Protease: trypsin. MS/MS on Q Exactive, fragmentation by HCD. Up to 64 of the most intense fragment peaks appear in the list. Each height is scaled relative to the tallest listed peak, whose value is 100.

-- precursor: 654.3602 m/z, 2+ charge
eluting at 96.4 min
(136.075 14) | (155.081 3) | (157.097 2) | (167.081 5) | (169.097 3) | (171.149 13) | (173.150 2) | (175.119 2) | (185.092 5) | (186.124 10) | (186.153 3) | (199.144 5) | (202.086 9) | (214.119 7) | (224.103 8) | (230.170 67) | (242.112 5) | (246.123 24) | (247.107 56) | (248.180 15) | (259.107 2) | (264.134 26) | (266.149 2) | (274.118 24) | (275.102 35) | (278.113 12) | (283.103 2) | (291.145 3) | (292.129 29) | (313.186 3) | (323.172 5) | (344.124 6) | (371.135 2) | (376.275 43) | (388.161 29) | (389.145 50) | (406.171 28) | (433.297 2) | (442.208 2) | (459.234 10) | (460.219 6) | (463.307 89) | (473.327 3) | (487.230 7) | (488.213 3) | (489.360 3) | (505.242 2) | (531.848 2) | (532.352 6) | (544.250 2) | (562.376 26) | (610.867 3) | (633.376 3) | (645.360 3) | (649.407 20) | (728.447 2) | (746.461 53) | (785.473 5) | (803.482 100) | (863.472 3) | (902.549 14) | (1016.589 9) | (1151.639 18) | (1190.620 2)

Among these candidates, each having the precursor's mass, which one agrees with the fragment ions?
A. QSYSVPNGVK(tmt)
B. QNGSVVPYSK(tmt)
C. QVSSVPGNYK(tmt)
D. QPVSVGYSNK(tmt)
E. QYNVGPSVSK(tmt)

E (QYNVGPSVSK(tmt)). How many b and y ions match? 1 for A, 2 for B, 1 for C, 1 for D and 11 for E.

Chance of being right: 99%
Annotated peaks:
136.075	immonium Y
155.081	int GP
157.097	int VG
167.081	int PS-18
185.092	int PS
186.124	int NV-28
214.119	int NV
224.103	int GPS-18
230.170	cleaved tag
242.112	int GPS
264.134	a2
274.118	b2-18
275.102	b2-17
278.113	int YN
292.129	b2
376.275	y1
388.161	b3-18
389.145	b3-17
406.171	b3
463.307	y2
487.230	b4-18
488.213	b4-17
505.242	b4
544.250	b5-18
562.376	y3
645.360	prec-18^2+
649.407	y4
728.447	y5-18
746.461	y5
785.473	y6-18
803.482	y6
902.549	y7
1016.589	y8